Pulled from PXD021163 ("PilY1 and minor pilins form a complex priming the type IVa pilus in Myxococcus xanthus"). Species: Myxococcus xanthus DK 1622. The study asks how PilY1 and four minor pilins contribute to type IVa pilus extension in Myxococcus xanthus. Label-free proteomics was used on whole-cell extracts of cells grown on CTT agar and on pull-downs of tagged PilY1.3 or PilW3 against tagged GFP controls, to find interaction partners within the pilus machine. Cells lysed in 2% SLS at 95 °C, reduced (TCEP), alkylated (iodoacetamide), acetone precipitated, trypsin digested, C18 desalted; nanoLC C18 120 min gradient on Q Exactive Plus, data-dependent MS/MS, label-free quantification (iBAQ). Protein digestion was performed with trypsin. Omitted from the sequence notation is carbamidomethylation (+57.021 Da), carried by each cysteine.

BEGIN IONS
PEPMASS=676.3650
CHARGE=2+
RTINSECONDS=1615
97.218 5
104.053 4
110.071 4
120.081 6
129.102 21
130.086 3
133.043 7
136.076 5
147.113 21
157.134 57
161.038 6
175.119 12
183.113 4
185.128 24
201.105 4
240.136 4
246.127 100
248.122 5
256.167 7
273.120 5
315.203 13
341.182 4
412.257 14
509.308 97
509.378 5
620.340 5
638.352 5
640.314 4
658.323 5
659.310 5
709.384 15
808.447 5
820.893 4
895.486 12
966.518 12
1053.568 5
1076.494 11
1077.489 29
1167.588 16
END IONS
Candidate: ALGGSASVAEPPPAK
Posterior probability: 99%
Not ruled out: none
Molecular formula: C59H98N16O20 | Monoisotopic mass: 1350.7143 Da | Backbone bonds with an ion: 11 of 14 | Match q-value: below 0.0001 | Protein: Putative zinc-finger domain-containing protein (MXAN_0948, Q1DDR4) | Location: 51-65
Peak labels: 509.308 y(5), 157.134 a(2), 185.128 b(2), 147.113 y(1), 129.102 y(1)-H2O, 1167.588 y(13), 709.384 y(7), 412.257 y(4), 315.203 y(3), 966.518 y(10), 895.486 y(9), 273.120 int GGSA, 638.352 y(6), 620.340 y(6)-H2O, 1053.568 y(11), 808.447 y(8), 130.086 y(1)-NH3